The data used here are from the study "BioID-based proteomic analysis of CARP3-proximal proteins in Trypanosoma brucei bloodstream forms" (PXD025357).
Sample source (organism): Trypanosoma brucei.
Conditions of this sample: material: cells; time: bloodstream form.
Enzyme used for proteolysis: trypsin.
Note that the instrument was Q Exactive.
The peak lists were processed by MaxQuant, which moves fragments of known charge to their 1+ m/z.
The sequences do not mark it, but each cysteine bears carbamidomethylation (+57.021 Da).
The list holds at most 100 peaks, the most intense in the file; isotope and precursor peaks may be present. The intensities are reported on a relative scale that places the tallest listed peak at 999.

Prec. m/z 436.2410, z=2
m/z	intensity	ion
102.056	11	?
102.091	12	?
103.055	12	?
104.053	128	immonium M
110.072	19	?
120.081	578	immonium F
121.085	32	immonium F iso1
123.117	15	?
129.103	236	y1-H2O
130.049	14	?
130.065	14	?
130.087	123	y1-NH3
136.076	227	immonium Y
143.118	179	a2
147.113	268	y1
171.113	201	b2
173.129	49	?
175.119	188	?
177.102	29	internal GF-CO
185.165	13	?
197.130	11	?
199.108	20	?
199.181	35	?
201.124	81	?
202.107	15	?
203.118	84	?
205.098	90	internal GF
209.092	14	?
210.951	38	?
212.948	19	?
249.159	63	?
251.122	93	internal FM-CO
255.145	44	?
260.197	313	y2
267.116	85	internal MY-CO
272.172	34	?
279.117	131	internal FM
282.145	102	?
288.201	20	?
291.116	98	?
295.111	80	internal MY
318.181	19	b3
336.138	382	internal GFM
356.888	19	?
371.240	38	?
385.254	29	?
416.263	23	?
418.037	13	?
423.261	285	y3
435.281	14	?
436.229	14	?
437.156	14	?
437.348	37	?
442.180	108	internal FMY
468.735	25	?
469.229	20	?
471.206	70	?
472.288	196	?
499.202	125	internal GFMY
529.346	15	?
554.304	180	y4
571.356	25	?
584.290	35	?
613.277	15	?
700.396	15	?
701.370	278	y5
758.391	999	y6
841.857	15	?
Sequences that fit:
* LGFMYLK (99%)
Mods: none | Chemical formula: C43H66N8O9S | Monoisotopic mass: 870.4673 Da | Bond coverage: 6 of 6 | Stretches of unproven order: none